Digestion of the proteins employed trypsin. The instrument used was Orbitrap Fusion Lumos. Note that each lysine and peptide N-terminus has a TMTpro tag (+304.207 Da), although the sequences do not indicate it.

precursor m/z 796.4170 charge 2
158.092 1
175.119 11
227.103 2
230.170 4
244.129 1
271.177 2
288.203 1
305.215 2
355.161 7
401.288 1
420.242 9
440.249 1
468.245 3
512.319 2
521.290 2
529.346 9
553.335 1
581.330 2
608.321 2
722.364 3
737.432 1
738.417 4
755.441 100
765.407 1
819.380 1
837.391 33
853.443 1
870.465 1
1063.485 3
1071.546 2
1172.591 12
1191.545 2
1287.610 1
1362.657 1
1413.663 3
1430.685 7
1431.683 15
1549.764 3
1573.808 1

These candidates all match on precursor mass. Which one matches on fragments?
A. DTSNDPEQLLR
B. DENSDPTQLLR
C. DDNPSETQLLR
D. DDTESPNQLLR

A (DTSNDPEQLLR). Series b and y, matched ions: 15 for A, 8 for B, 8 for C and 8 for D.

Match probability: 99%
Assignments: {"755.441": "y6", "837.391": "b5", "1172.591": "y10", "175.119": "y1", "529.346": "y4", "420.242": "b1", "355.161": "internal-PEQ", "738.417": "y6-NH3", "1063.485": "b7", "468.245": "internal-PEQL", "722.364": "b4", "227.103": "internal-PE", "1191.545": "b8", "271.177": "y2-NH3", "305.215": "whole tag", "521.290": "b2", "581.330": "internal-PEQLL", "512.319": "y4-NH3", "608.321": "b3", "1071.546": "y9", "737.432": "y6-H2O", "401.288": "y3", "819.380": "b5-H2O", "1287.610": "b9-NH3", "853.443": "y7-NH3", "158.092": "y1-NH3", "288.203": "y2", "870.465": "y7"}